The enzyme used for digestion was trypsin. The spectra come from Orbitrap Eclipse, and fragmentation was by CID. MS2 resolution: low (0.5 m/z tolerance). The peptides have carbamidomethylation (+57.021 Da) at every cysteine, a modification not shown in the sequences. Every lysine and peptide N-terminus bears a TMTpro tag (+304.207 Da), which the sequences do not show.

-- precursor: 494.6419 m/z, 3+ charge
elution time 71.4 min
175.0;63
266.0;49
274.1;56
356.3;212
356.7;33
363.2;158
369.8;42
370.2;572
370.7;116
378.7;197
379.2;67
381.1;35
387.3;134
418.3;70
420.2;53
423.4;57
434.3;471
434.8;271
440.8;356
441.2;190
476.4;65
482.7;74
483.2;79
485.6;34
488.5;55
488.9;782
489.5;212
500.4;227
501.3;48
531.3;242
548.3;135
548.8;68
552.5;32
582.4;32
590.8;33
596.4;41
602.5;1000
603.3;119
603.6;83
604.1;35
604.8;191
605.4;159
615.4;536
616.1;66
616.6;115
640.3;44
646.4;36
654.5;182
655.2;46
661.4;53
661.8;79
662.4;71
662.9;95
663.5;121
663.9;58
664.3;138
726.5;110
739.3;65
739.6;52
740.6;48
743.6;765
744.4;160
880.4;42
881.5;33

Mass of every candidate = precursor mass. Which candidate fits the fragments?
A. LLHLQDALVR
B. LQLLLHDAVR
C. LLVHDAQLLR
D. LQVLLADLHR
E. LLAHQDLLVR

E - LLAHQDLLVR. Number of matched b and y ions: 9 for A, 5 for B, 5 for C, 3 for D and 18 for E.

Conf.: near certain
Assigned peaks:
y2 274.1
y3 387.3
y4 500.4
y5 615.4
y6 743.6
y7^2+ 440.8
y8^2+ 476.4
b1 418.3
b2 531.3
b3 602.5
b4 739.6
b4^2+ 370.2
b5^2+ 434.3
b7^2+ 548.3
b8^2+ 604.8
b9^2+ 654.5
y6-H2O^2+ 363.2
precursor-H2O^3+ 488.9
y4 13C 501.3
b3 13C 603.3
y6 13C 744.4